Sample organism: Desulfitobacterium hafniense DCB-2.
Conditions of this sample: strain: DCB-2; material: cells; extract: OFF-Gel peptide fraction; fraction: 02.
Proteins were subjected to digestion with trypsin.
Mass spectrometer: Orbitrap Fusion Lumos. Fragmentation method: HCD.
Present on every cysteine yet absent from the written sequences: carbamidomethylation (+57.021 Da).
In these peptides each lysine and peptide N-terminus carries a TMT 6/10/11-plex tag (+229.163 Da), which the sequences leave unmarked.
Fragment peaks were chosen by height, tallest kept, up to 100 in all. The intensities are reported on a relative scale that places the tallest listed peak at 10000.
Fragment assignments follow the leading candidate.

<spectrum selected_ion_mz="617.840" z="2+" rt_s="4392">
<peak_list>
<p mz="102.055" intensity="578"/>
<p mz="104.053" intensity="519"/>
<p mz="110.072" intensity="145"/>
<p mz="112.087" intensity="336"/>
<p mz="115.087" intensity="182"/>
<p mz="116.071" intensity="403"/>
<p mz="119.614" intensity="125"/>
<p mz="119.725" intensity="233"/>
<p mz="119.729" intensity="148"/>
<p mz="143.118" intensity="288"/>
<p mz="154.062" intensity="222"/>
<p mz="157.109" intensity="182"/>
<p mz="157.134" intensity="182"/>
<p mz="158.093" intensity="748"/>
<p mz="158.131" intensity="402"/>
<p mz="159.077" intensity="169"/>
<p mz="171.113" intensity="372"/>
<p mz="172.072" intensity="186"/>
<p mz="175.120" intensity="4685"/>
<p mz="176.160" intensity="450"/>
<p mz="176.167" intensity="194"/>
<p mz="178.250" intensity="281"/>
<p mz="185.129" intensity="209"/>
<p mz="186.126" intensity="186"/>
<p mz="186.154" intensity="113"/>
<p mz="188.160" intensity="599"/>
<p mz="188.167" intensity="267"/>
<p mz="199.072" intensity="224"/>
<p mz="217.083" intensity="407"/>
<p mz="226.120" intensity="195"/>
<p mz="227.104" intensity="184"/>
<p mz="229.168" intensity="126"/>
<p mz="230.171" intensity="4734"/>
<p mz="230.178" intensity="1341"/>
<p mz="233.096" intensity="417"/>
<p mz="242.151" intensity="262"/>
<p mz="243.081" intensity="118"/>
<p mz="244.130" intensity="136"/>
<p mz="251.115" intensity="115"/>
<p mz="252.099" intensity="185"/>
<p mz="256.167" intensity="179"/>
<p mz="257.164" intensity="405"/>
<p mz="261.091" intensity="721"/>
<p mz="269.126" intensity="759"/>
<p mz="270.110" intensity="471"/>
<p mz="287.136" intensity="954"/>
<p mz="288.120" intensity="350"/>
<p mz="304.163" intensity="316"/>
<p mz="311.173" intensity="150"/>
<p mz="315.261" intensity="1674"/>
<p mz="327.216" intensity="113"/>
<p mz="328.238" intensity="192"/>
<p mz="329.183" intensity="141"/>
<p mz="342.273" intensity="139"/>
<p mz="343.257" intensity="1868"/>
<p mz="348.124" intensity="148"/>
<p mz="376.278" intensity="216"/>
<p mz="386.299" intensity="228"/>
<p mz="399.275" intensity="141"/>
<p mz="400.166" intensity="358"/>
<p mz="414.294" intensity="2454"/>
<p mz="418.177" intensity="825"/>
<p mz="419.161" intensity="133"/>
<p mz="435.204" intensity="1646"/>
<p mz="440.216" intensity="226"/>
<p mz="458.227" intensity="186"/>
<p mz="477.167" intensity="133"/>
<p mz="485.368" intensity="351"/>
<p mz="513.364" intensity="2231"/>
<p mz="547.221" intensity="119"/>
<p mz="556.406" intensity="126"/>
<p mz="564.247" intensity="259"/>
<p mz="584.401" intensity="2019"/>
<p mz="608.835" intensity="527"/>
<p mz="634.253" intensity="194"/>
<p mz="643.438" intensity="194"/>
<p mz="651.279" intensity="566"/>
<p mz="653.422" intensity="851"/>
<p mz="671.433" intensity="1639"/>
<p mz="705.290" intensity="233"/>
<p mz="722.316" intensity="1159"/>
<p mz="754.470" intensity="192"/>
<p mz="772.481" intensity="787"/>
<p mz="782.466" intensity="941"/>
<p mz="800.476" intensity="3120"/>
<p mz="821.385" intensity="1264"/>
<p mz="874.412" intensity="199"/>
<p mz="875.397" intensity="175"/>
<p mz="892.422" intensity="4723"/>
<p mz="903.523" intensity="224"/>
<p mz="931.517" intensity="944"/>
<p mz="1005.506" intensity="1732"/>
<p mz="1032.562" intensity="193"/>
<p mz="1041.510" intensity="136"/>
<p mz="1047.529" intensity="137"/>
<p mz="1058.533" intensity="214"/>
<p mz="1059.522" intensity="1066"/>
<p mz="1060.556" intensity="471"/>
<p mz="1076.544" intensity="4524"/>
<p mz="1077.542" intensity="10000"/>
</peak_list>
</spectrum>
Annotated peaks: {"y1": 175.120, "y2": 304.163, "y3": 435.204, "y4": 564.247, "y5": 651.279, "y6": 722.316, "y7": 821.385, "y8": 892.422, "b1": 343.257, "b2": 414.294, "b3": 513.364, "b4": 584.401, "b5": 671.433, "b6": 800.476, "b7": 931.517, "b8": 1060.556, "y1-18": 157.109, "y1-17": 158.093, "y2-17": 287.136, "y3-17": 418.177, "y4-17": 547.221, "y5-17": 634.253, "y6-17": 705.290, "y8-18": 874.412, "y8-17": 875.397, "b5-18": 653.422, "b6-18": 782.466, "a1": 315.261, "a2": 386.299, "a3": 485.368, "a4": 556.406, "a5": 643.438, "a6": 772.481, "a7": 903.523, "a8": 1032.562, "precursor-18^2": 608.835, "int. AV-28": 143.118, "int. AS": 159.077, "int. AV": 171.113, "int. SE-18": 199.072, "int. SE": 217.083, "int. EM-28": 233.096, "int. AVA": 242.151, "int. EM-18": 243.081, "int. EM": 261.091, "int. ASE-18": 270.110, "int. ASE": 288.120, "int. AVAS": 329.183, "int. SEM": 348.124, "int. ASEM": 419.161, "int. SEME": 477.167, "Imm-E": 102.055, "Imm-M": 104.053, "Imm-R-17": 112.087, "cleaved tag": 230.171}
Best hit: IAVASEMER (very high)
Mods: only the fixed ones
Formula: C49[13C]4H92N13[15N]O17S
Bond coverage: 8 of 8
Taxon: Desulfitobacterium hafniense